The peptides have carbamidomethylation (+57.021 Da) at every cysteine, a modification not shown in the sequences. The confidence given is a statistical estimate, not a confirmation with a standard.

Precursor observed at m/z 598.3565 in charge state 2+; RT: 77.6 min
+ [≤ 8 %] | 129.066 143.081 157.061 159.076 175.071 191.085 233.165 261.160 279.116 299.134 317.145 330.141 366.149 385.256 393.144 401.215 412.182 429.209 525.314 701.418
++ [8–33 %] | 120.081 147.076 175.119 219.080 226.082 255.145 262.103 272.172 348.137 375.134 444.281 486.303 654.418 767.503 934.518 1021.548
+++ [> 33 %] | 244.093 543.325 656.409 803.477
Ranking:
* TGGNVLPIPSIK: 0.90
Calculated monoisotopic mass: 1194.6972 Da; Mass error: +1.0 ppm; Explained intensity: 13%; Source protein: Protein HIR (A0A0F7SV95); Species: Phaffia rhodozyma; Residues the ladder does not order: T1-G2, G3-N4, P7-I8, P9-K12
Peak assignments: {"159.076": "b2", "330.141": "b4", "401.215": "a5", "412.182": "b5-NH3", "429.209": "b5", "444.281": "y4", "654.418": "y6", "767.503": "y7"}
Likely also present: SSSMFLGTIPR (2+, m/z 598.31): b2 175.071, y1 175.119, b3 262.103, y2 272.172, y3 385.256, b4 393.144, y4 486.303, y5 543.325, y6 656.409, y7 803.477, y8 934.518, y9 1021.548

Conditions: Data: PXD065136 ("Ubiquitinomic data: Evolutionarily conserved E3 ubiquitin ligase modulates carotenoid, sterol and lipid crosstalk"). In terms of species, the sample is from Phaffia rhodozyma. Sample details: strain: CBS 6938; material: cells; time: 12 h culture; extract: K-ε-GG ubiquitin remnant peptide enrichment. The enzyme used for digestion was trypsin. How were the spectra acquired? On Q Exactive HF-X, using HCD.